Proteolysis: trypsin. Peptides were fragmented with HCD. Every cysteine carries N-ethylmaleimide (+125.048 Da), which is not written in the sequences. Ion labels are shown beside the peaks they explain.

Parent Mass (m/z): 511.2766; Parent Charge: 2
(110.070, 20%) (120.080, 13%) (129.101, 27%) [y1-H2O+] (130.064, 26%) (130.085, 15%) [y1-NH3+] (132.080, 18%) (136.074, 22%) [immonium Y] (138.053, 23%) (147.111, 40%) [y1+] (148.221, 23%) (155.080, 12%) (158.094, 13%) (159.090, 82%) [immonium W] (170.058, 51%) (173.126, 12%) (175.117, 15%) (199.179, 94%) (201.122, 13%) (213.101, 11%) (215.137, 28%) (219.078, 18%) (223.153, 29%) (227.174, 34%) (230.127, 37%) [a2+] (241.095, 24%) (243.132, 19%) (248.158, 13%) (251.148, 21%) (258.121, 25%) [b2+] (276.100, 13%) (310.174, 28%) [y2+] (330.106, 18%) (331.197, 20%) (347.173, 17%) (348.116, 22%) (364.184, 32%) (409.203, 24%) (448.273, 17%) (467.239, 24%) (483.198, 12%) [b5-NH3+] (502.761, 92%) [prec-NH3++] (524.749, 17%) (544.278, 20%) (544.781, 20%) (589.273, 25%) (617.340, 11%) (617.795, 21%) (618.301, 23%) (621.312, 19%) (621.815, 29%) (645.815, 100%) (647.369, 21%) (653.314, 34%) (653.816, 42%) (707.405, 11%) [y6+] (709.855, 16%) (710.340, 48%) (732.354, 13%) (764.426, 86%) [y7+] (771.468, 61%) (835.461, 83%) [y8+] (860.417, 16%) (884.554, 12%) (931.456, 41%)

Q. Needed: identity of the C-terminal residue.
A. K, that is, lysine.

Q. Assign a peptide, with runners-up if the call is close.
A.
- WAGNALVYK [almost certain]

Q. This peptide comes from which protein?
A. RHTO0S06e07118g1_1 (RHTO0S_06e07118g, A0A061B4A5, Rhodotorula toruloides), residues 225 to 233; the same sequence is also encoded elsewhere (other genes: 2).

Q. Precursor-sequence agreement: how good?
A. -0.6 ppm, based on a calculated m/z of 511.2769.

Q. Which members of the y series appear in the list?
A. y1, y2, y6, y7 and y8.